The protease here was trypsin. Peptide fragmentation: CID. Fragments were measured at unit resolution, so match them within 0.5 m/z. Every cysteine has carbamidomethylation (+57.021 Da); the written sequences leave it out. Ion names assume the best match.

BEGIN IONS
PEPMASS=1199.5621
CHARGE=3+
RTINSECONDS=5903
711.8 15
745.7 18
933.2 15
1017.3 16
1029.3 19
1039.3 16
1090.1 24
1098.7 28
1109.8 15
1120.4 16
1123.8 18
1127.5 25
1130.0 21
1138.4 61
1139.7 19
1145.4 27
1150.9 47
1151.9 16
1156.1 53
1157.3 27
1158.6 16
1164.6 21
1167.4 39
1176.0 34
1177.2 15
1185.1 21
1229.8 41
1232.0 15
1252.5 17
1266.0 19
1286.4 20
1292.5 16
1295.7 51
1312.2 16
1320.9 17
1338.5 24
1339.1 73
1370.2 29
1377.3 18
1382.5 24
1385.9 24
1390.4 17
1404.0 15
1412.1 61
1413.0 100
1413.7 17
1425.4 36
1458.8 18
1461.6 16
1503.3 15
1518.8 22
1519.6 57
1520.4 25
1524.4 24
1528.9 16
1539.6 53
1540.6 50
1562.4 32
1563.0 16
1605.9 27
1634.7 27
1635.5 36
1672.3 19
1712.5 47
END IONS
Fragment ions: 1098.7 [y18²⁺], 1120.4 [b12-H2O], 1138.4 [b12 or b21²⁺], 1156.1 [y19²⁺], 1229.8 [y20²⁺], 1320.9 [y11], 1382.5 [b14-H2O], 1412.1 [y23²⁺], 1461.6 [y24²⁺], 1518.8 [y25²⁺], 1562.4 [y26²⁺], 1605.9 [y27²⁺], 1634.7 [y28²⁺]
Candidate: AGAEGSSNVFSMFDQTQIQ(deam)EFKEAFTVIDQNR with an M+1 precursor [about even]; else AGAEGSSNVFSMFDQTQ(deam)IQEFKEAFTVIDQNR with an M+1 precursor [about even]